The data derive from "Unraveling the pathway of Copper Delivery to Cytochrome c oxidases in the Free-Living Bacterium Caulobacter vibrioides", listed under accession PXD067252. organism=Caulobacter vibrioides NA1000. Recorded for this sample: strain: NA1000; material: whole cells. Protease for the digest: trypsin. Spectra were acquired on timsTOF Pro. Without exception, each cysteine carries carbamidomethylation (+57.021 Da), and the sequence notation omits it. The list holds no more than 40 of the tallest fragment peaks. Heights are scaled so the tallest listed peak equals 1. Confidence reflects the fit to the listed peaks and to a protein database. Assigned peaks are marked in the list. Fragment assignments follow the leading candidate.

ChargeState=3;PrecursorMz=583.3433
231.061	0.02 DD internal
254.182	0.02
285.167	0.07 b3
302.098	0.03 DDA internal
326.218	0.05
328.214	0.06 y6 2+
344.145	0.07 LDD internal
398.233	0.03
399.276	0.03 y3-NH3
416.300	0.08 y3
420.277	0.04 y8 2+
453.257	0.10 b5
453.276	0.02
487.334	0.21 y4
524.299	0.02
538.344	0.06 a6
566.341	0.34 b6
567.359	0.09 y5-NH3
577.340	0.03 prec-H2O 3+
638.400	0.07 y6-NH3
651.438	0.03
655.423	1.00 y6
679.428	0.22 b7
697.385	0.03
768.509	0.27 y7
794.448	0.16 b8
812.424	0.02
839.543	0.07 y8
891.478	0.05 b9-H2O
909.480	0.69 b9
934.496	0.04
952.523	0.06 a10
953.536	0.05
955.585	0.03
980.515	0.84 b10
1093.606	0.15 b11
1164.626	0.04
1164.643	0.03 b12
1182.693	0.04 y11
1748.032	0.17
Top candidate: AGRPALLDDAIAPALKR
Estimated confidence: 99%
Next best: none found
PTMs: none
Formula: C77H134N24O22
Theoretical neutral mass: 1747.0105 Da
Mass error: -1.4 ppm
Matched intensity: 90%
Cleavages seen: 11 of 16
From protein: NrtR DNA-binding winged helix domain-containing protein (CCNA_01517, A0A0H3C851)
Precursor neutral mass: 1747.008 Da
Residues whose order the peaks leave open: A1-R3, P4-A5, L15-R17